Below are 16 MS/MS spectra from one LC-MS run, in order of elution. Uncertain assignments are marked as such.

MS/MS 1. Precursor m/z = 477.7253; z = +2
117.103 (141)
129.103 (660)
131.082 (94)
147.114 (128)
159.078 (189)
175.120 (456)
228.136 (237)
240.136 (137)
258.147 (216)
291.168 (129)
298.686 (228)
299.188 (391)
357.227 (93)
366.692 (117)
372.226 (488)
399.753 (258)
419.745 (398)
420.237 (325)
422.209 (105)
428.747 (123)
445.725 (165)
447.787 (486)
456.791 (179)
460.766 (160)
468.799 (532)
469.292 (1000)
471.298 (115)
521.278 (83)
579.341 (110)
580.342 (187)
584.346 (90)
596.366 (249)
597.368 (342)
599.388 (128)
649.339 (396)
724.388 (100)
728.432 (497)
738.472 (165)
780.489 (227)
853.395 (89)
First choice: TGM(ox)GAVMGSK
Confidence: 90%
Close rivals: n/a
Peak assignments: 147.114 -> y1, 291.168 -> y3, 422.209 -> y4, 521.278 -> y5, 649.339 -> y7, 853.395 -> y9, 159.078 -> b2, 129.103 -> y1-H2O, 131.082 -> a2, 445.725 -> p-CH4SO++

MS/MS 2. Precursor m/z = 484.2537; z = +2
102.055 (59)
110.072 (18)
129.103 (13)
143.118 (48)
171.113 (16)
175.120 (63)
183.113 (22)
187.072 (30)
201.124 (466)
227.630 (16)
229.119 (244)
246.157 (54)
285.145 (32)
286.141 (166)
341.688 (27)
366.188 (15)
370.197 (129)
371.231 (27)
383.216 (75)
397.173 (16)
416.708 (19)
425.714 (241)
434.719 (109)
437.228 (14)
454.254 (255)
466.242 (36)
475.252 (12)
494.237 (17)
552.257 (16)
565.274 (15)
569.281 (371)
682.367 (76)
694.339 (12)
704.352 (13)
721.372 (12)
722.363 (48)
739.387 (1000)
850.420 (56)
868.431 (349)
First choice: VEGLDAHAR
Confidence: 99%
Close rivals: n/a
Peak assignments: 175.120 -> y1, 246.157 -> y2, 383.216 -> y3, 454.254 -> y4, 227.630 -> y4++, 569.281 -> y5, 285.145 -> y5++, 682.367 -> y6, 341.688 -> y6++, 739.387 -> y7, 370.197 -> y7++, 868.431 -> y8, 434.719 -> y8++, 229.119 -> b2, 286.141 -> b3, 366.188 -> y3-NH3, 437.228 -> y4-NH3, 552.257 -> y5-NH3, 721.372 -> y7-H2O, 722.363 -> y7-NH3, 850.420 -> y8-H2O, 425.714 -> y8-H2O++, 201.124 -> a2, 475.252 -> p-H2O++, 143.118 -> internal GL-CO, 171.113 -> internal GL, 187.072 -> internal EG, 102.055 -> imm(E), 110.072 -> imm(H)

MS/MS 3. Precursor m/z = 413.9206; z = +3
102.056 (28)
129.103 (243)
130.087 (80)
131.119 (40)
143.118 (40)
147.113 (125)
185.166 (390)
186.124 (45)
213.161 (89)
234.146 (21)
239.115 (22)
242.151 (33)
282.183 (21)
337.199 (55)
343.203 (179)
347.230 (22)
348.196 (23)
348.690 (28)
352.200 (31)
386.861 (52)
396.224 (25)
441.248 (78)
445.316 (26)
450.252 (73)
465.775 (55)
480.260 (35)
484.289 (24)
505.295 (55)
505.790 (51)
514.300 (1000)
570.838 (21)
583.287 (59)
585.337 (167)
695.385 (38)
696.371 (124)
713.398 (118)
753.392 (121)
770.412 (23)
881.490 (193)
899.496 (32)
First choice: VIPAREELGKK
Confidence: 99%
Close rivals: n/a
Peak assignments: 147.113 -> y1, 445.316 -> y4, 352.200 -> y6++, 465.775 -> y8++, 514.300 -> y9++, 570.838 -> y10++, 213.161 -> b2, 129.103 -> y1-H2O, 130.087 -> y1-NH3, 343.203 -> y6-H2O++, 505.295 -> y9-H2O++, 505.790 -> y9-NH3++, 185.166 -> a2, 186.124 -> internal GK, 282.183 -> internal IPA, 583.287 -> internal PAREE, 696.371 -> internal PAREEL, 102.056 -> imm(E)

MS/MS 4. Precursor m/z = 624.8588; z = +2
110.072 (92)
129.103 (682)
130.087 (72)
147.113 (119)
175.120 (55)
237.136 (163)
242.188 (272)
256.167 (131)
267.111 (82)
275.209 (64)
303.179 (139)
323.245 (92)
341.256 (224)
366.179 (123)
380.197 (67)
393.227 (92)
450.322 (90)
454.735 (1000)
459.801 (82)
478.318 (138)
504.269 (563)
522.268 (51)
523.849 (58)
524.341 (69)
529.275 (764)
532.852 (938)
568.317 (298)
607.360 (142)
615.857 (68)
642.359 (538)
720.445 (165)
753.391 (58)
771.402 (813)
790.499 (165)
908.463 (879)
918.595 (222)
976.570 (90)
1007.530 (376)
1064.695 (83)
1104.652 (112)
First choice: LKVHEIPEAGR
Confidence: 99%
Close rivals: n/a
Peak assignments: 175.120 -> y1, 303.179 -> y3, 529.275 -> y5, 642.359 -> y6, 771.402 -> y7, 908.463 -> y8, 454.735 -> y8++, 1007.530 -> y9, 504.269 -> y9++, 568.317 -> y10++, 242.188 -> b2, 341.256 -> b3, 478.318 -> b4, 607.360 -> b5, 720.445 -> b6, 753.391 -> y7-H2O, 323.245 -> b3-H2O, 450.322 -> a4, 615.857 -> p-H2O++, 237.136 -> internal VH, 267.111 -> internal HE, 366.179 -> internal VHE, 380.197 -> internal HEI, 110.072 -> imm(H)

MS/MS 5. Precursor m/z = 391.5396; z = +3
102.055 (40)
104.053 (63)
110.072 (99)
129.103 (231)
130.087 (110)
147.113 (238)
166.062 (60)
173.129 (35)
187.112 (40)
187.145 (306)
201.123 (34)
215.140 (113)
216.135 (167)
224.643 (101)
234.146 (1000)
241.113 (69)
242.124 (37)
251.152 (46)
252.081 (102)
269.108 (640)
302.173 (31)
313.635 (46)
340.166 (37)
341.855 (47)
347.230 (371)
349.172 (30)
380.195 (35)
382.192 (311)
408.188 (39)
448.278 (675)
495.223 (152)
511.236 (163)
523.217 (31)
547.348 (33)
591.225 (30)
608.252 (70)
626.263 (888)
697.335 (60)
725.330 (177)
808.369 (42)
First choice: MHLEDVTISK
Confidence: 99%
Close rivals: n/a
Peak assignments: 147.113 -> y1, 234.146 -> y2, 347.230 -> y3, 448.278 -> y4, 224.643 -> y4++, 547.348 -> y5, 302.173 -> y8+++, 269.108 -> b2, 382.192 -> b3, 511.236 -> b4, 626.263 -> b5, 313.635 -> b5++, 725.330 -> b6, 129.103 -> y1-H2O, 130.087 -> y1-NH3, 216.135 -> y2-H2O, 608.252 -> b5-H2O, 808.369 -> b7-H2O, 241.113 -> a2, 697.335 -> a6, 173.129 -> internal VT-CO, 187.145 -> internal TI-CO, 201.123 -> internal VT, 215.140 -> internal TI, 251.152 -> internal HL, 380.195 -> internal HLE, 495.223 -> internal HLED, 102.055 -> imm(E), 104.053 -> imm(M), 110.072 -> imm(H)

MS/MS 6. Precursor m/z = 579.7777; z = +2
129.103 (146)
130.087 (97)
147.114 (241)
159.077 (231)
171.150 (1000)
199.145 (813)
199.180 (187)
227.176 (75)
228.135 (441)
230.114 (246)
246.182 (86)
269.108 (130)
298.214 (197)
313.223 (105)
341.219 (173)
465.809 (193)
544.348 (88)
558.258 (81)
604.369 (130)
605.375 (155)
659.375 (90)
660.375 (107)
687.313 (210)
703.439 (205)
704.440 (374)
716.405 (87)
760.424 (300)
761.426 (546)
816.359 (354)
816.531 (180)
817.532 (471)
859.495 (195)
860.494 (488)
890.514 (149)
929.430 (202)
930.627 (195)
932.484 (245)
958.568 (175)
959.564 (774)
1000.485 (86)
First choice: TGALEEYYGR
Confidence: 90%
Close rivals: n/a
Peak assignments: 558.258 -> y4, 687.313 -> y5, 816.359 -> y6, 929.430 -> y7, 1000.485 -> y8, 159.077 -> b2, 230.114 -> b3
Probably mixed in: GGLLLVKETVK, 2+, precursor 578.87. Ions: 147.114 -> y1, 228.135 -> b3, 246.182 -> y2, 341.219 -> b4, 604.369 -> y5, 703.439 -> y6

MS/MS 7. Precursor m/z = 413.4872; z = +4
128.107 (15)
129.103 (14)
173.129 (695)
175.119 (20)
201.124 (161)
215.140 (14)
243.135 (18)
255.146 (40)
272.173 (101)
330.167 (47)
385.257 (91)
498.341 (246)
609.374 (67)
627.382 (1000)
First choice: LLSSGPGGGLAEINLPR
Confidence: 60%
Close rivals: n/a
Peak assignments: 175.119 -> y1, 272.173 -> y2, 385.257 -> y3, 255.146 -> y2-NH3

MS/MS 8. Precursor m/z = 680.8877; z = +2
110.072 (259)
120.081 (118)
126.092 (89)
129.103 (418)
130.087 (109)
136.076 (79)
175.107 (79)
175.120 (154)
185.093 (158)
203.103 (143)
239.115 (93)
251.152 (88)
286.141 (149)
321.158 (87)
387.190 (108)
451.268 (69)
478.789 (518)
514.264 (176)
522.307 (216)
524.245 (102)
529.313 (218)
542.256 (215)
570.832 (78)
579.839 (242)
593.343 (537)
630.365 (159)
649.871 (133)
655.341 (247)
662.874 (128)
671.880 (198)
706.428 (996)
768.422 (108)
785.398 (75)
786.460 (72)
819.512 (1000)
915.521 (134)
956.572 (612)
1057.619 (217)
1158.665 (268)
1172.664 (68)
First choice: TTTTHLLAAIYR
Confidence: 99%
Close rivals: n/a
Peak assignments: 175.120 -> y1, 451.268 -> y3, 522.307 -> y4, 593.343 -> y5, 706.428 -> y6, 819.512 -> y7, 956.572 -> y8, 478.789 -> y8++, 1057.619 -> y9, 529.313 -> y9++, 1158.665 -> y10, 579.839 -> y10++, 630.365 -> y11++, 203.103 -> b2, 542.256 -> b5, 655.341 -> b6, 768.422 -> b7, 321.158 -> y2-NH3, 570.832 -> y10-H2O++, 185.093 -> b2-H2O, 286.141 -> b3-H2O, 387.190 -> b4-H2O, 524.245 -> b5-H2O, 175.107 -> a2, 514.264 -> a5, 671.880 -> p-H2O++, 239.115 -> internal TH, 251.152 -> internal HL, 110.072 -> imm(H), 136.076 -> imm(Y)

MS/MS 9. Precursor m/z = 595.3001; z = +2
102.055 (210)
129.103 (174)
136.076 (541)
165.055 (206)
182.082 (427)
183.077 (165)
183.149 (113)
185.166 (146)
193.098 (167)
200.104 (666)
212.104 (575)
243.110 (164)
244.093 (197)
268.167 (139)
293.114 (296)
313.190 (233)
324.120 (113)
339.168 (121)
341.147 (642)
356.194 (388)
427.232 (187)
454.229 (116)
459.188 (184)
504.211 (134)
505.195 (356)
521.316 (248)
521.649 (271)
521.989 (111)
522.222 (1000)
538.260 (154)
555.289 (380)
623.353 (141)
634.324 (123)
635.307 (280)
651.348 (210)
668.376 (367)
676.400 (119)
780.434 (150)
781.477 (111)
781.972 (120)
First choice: AQLNQLPNEY
Confidence: 99%
Close rivals: n/a
Peak assignments: 182.082 -> y1, 522.222 -> y4, 635.307 -> y5, 200.104 -> b2, 313.190 -> b3, 427.232 -> b4, 555.289 -> b5, 668.376 -> b6, 293.114 -> y2-H2O, 504.211 -> y4-H2O, 505.195 -> y4-NH3, 183.077 -> b2-NH3, 538.260 -> b5-NH3, 651.348 -> b6-NH3, 212.104 -> internal PN, 243.110 -> internal NQ, 244.093 -> internal NE, 341.147 -> internal PNE, 356.194 -> internal QLN, 454.229 -> internal LPNE, 102.055 -> imm(E), 136.076 -> imm(Y)

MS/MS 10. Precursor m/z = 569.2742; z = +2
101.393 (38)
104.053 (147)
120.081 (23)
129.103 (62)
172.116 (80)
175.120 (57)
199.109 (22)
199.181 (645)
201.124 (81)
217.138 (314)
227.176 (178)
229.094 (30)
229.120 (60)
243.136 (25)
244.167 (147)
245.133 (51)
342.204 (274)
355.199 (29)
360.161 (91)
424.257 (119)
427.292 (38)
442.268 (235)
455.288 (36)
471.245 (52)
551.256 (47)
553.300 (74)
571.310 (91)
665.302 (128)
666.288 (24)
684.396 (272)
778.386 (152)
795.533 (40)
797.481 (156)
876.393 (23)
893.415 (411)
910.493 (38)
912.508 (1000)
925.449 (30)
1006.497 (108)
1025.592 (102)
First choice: MLDLNNFDR
Confidence: 99%
Close rivals: n/a
Peak assignments: 175.120 -> y1, 551.256 -> y4, 665.302 -> y5, 778.386 -> y6, 893.415 -> y7, 1006.497 -> y8, 245.133 -> b2, 360.161 -> b3, 876.393 -> y7-NH3, 217.138 -> a2, 104.053 -> imm(M), 120.081 -> imm(F)
Probably mixed in: LIDILEPTPK, 2+, precursor 569.84. Ions: 227.176 -> b2, 244.167 -> y2, 342.204 -> b3, 442.268 -> y4, 455.288 -> b4, 571.310 -> y5, 684.396 -> y6, 797.481 -> y7, 912.508 -> y8, 1025.592 -> y9

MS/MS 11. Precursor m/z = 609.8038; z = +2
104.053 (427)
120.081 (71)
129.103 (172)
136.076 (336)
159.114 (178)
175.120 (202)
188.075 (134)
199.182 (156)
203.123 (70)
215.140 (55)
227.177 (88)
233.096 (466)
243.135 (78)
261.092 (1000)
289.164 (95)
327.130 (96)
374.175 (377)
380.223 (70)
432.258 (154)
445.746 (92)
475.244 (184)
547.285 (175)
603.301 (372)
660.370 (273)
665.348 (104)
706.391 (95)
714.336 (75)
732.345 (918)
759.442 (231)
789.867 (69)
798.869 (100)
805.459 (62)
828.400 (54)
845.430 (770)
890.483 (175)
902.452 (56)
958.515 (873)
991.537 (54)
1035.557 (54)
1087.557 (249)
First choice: MELLEQWNR
Confidence: 99%
Close rivals: n/a
Peak assignments: 175.120 -> y1, 289.164 -> y2, 475.244 -> y3, 603.301 -> y4, 732.345 -> y5, 845.430 -> y6, 958.515 -> y7, 1087.557 -> y8, 261.092 -> b2, 374.175 -> b3, 714.336 -> y5-H2O, 828.400 -> y6-NH3, 233.096 -> a2, 199.182 -> internal LL-CO, 215.140 -> internal EL-CO, 227.177 -> internal LL, 243.135 -> internal EL, 104.053 -> imm(M)

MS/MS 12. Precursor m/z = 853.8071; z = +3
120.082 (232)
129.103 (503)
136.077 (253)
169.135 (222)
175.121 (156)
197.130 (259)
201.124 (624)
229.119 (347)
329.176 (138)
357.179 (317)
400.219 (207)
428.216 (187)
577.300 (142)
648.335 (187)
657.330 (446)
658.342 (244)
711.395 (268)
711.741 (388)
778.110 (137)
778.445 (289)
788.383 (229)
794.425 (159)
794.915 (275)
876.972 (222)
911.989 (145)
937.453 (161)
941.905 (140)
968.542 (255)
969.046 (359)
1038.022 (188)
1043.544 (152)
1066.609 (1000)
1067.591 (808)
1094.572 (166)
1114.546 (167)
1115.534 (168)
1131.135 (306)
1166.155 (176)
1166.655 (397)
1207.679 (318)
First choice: DIAGAPVIADLGKMPHLLVAGATGSGK
Confidence: 90%
Close rivals: n/a
Peak assignments: 577.300 -> y7, 648.335 -> y8, 1207.679 -> y13, 968.542 -> y20++, 1066.609 -> y22++, 1166.155 -> y25++, 229.119 -> b2, 357.179 -> b4, 428.216 -> b5, 129.103 -> y1-H2O, 201.124 -> a2, 400.219 -> a5, 969.046 -> y20++ isotope, 1166.655 -> y25++ isotope

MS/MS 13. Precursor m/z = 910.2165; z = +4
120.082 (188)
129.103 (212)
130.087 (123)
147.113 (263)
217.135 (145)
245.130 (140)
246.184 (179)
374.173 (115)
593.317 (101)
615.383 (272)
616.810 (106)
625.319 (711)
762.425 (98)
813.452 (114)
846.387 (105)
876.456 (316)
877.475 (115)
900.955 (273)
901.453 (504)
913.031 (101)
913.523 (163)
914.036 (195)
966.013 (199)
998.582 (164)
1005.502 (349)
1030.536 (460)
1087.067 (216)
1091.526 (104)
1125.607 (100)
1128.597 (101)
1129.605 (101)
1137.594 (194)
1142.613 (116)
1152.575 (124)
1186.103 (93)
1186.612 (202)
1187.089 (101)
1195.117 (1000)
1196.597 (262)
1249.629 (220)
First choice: KFGSPMITNDGVTIAREIELTDPFENM(ox)GAQLVK
Confidence: 90%
Close rivals: n/a
Peak assignments: 147.113 -> y1, 246.184 -> y2, 615.383 -> y6, 762.425 -> y7, 876.456 -> y8, 1005.502 -> y9, 1152.575 -> y10, 1249.629 -> y11, 625.319 -> y11++, 1091.526 -> b10, 966.013 -> b18++, 1030.536 -> b19++, 1087.067 -> b20++, 1137.594 -> b21++, 1195.117 -> b22++, 129.103 -> y1-H2O, 130.087 -> y1-NH3, 593.317 -> y11-CH4SO++, 616.810 -> y11-NH3++, 1187.089 -> y21-H2O++, 900.955 -> b17-NH3++, 1128.597 -> b21-H2O++, 1186.103 -> b22-H2O++, 1186.612 -> b22-NH3++, 217.135 -> internal PF-CO, 245.130 -> internal PF, 374.173 -> internal PFE, 120.082 -> imm(F), 901.453 -> b17-NH3++ isotope

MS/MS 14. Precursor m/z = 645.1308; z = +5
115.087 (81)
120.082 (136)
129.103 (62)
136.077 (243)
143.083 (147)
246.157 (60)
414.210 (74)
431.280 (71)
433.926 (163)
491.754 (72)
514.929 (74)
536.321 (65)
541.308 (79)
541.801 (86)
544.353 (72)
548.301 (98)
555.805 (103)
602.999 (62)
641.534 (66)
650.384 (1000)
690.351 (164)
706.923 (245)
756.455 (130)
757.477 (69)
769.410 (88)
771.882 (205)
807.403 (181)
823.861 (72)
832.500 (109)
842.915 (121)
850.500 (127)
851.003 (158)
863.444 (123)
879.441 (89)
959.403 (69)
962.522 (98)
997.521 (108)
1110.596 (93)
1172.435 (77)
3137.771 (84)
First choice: AADGGLRDALGILDQAAAYGNM(ox)VVTVDHVHR
Confidence: 90%
Close rivals: n/a
Peak assignments: 548.301 -> y4, 863.444 -> y7, 962.522 -> y8, 690.351 -> y12++, 771.882 -> y13++, 514.929 -> y13+++, 807.403 -> y14++, 842.915 -> y15++, 143.083 -> b2, 414.210 -> b9++, 997.521 -> b11, 1110.596 -> b12, 555.805 -> b12++, 769.410 -> b16++, 115.087 -> a2, 641.534 -> p-H2O^5, 136.077 -> imm(Y)

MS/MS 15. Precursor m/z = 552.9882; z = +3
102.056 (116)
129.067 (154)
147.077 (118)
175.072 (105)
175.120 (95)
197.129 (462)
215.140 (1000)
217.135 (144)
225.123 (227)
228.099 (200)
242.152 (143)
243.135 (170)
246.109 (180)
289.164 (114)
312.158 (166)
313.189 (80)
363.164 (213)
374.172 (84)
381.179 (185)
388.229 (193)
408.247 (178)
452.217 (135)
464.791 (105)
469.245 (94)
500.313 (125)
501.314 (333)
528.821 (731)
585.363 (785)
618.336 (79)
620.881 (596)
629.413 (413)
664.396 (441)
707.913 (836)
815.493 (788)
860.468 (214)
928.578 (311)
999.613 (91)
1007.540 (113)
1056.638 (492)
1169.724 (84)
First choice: ELSSALGAIWKLVNR
Confidence: 99%
Close rivals: n/a
Peak assignments: 175.120 -> y1, 289.164 -> y2, 388.229 -> y3, 501.314 -> y4, 629.413 -> y5, 815.493 -> y6, 408.247 -> y6++, 928.578 -> y7, 464.791 -> y7++, 999.613 -> y8, 500.313 -> y8++, 1056.638 -> y9, 528.821 -> y9++, 1169.724 -> y10, 585.363 -> y10++, 620.881 -> y11++, 664.396 -> y12++, 707.913 -> y13++, 243.135 -> b2, 225.123 -> b2-H2O, 312.158 -> b3-H2O, 102.056 -> a1, 215.140 -> a2, 129.067 -> internal GA, 147.077 -> internal SS-CO, 175.072 -> internal SS, 228.099 -> internal SSA-H2O, 242.152 -> internal ALG, 246.109 -> internal SSA, 313.189 -> internal ALGA

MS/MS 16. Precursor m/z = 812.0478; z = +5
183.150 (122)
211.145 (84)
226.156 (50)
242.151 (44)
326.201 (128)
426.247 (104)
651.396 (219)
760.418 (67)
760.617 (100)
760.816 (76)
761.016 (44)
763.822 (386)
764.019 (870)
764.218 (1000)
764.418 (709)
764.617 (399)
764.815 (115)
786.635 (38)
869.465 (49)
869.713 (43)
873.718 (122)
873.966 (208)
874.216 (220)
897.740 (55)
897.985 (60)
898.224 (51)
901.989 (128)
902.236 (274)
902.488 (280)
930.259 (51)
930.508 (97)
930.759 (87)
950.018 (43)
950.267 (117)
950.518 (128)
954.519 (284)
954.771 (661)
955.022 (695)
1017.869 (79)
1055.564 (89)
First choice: AGIPVLGTAVEDIDRAEDRERFDQLLIELGIPKPPGR
Confidence: 60%
Close rivals: n/a
Peak assignments: 426.247 -> y4, 651.396 -> y6, 326.201 -> y6++, 763.822 -> y34^5, 242.151 -> b3, 764.019 -> y34^5 isotope, 764.218 -> y34^5 2nd isotope, 764.418 -> y34^5 3rd isotope

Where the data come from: Species of origin: Desulfofundulus sp. TPOSR. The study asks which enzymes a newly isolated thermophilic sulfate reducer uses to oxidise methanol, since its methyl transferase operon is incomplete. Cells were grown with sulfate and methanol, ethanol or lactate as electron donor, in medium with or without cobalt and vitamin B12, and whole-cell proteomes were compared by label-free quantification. Digestion enzyme: trypsin. Which instrument and fragmentation? Orbitrap Exploris 480 and HCD.